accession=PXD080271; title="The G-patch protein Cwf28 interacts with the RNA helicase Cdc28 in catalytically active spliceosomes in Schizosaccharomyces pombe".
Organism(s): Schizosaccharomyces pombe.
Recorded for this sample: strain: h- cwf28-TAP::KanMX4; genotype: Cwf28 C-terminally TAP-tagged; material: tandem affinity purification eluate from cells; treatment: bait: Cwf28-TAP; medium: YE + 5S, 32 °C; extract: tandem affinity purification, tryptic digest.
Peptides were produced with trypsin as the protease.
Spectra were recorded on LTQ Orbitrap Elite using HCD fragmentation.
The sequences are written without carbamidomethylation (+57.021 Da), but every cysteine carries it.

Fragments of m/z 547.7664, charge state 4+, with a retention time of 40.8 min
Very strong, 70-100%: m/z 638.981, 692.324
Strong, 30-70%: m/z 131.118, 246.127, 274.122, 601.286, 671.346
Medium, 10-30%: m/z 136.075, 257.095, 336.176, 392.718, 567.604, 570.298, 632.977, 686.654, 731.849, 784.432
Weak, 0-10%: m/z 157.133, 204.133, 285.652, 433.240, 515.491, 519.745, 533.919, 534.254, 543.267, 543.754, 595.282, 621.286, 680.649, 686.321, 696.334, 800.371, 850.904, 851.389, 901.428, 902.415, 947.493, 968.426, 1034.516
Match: LCLTTHANENSYLTHTQGK - very high
PTMs: only the fixed ones
Formula: C92H146N28O32S
Precursor mass error: -0.6 ppm
Bond coverage: 14 of 18
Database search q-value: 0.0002
Source protein: Pre-mRNA-splicing factor sap62 (sap62, Q9P7L8)
Position in protein: 58-76
Taxon: Schizosaccharomyces pombe
Stretches of unproven order: N8-N10, T16-Q17, G18-K19
Explained peaks: {"204.133": "y2", "433.240": "y4", "570.298": "y5", "285.652": "y5^2", "671.346": "y6", "336.176": "y6^2", "784.432": "y7", "392.718": "y7^2", "947.493": "y8", "1034.516": "y9", "696.334": "y12^2", "731.849": "y13^2", "800.371": "y14^2", "533.919": "y14^3", "850.904": "y15^2", "567.604": "y15^3", "901.428": "y16^2", "601.286": "y16^3", "638.981": "y17^3", "692.324": "y18^3", "274.122": "b2", "621.286": "b11^2", "246.127": "a2", "543.267": "parent-H2O^4", "136.075": "immonium Y", "534.254": "y14^3 iso1"}